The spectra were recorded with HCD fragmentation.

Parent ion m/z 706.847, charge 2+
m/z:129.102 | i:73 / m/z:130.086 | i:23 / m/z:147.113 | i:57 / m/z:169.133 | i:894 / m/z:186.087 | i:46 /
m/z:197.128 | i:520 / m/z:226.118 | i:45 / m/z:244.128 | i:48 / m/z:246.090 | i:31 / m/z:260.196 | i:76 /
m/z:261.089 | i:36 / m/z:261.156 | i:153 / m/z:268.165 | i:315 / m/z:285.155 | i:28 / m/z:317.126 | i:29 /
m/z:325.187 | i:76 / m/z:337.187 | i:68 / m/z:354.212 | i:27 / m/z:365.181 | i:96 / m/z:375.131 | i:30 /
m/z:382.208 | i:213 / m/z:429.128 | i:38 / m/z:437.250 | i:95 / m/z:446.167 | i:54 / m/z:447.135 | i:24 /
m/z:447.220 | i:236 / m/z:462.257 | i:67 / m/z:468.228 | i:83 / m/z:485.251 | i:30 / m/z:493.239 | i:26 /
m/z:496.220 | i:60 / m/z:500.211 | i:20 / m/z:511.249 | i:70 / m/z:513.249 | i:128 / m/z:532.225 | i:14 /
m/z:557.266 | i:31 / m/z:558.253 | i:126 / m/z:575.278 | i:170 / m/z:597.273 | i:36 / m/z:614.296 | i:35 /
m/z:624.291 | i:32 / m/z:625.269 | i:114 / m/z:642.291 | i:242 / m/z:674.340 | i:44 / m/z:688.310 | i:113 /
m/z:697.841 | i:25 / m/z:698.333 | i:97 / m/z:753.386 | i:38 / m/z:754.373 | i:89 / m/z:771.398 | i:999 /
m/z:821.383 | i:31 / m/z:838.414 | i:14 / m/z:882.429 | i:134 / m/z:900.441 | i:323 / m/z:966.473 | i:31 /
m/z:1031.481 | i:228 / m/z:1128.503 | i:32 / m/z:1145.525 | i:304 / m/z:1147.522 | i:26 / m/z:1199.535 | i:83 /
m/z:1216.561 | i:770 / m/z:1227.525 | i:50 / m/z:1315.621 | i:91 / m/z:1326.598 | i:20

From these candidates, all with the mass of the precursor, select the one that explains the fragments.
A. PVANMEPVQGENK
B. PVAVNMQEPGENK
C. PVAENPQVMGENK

A
Ion types: b and y; matched: 18 for A, 9 for B and 10 for C.

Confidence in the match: secure
Labelled peaks:
y1-H2O	129.102
y1-NH3	130.086
y1	147.113
a2	169.133
AN internal	186.087
b2	197.128
y2-NH3	244.128
NM internal	246.090
ME internal	261.089
y2	261.156
b3	268.165
VAN internal	285.155
ANM internal	317.126
PVQ internal	325.187
a4	354.212
b4-NH3	365.181
NME internal	375.131
b4	382.208
ANME internal	446.167
y4	447.220
a5	485.251
b5-NH3	496.220
PVQGE internal	511.249
b5	513.249
y5-H2O	557.266
y5-NH3	558.253
y5	575.278
a6	614.296
b6-NH3	625.269
b6	642.291
y6	674.340
precursor-H2O^2+	697.841
precursor-NH3^2+	698.333
y7-H2O	753.386
y7-NH3	754.373
y7	771.398
b8-NH3	821.383
b8	838.414
y8-H2O	882.429
y8	900.441
b9	966.473
y9	1031.481
y10-NH3	1128.503
y10	1145.525
y11-NH3	1199.535
y11	1216.561
y12	1315.621